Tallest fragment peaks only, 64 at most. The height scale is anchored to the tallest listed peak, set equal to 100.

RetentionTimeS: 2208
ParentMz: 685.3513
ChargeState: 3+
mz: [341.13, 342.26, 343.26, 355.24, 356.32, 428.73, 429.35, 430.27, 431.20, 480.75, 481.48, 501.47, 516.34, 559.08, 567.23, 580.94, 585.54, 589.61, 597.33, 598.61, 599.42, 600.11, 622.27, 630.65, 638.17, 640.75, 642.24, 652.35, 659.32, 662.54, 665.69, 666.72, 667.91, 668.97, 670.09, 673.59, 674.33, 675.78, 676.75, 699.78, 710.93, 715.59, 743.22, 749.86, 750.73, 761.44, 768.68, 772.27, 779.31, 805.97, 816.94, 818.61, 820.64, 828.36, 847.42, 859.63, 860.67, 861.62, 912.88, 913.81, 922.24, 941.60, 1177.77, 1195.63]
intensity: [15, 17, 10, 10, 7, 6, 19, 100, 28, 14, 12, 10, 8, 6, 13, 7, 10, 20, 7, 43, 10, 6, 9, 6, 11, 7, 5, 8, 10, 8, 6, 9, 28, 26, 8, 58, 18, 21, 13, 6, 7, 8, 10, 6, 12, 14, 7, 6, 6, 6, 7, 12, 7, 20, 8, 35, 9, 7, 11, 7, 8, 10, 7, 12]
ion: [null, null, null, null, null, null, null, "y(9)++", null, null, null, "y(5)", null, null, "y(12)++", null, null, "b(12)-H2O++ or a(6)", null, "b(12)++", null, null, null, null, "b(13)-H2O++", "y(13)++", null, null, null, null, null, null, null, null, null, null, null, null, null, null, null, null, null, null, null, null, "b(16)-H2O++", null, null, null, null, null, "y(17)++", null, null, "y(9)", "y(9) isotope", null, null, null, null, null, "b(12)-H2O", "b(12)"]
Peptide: VLTTTTTGFTATPSSSPGTAR
Certainty: 0.90
Chemical formula: C87H144N24O33
Monoisotopic mass: 2053.0328 Da
Backbone bonds with an ion: 5 of 20
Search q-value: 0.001
Protein: Mucin-5B (MUC5B, Q9HC84)
Position in protein: 2608-2628
Protein's organism: Homo sapiens
Residues whose order the peaks leave open: V1-T4, T5-G8, T10-T12, P13-S16, P17-R21

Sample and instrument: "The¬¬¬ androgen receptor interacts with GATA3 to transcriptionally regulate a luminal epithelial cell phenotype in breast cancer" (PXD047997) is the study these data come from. Source organism: Homo sapiens. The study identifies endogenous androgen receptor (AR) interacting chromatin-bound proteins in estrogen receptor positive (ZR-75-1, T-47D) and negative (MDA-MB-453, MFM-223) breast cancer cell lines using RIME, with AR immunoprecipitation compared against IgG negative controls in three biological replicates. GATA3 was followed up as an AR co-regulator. Conditions of this sample: material: breast cancer cell line chromatin; extract: chromatin immunoprecipitation (RIME). Cleaved with trypsin. Measured on LTQ Orbitrap Velos (CID). Fragment m/z values are accurate only to about 0.5.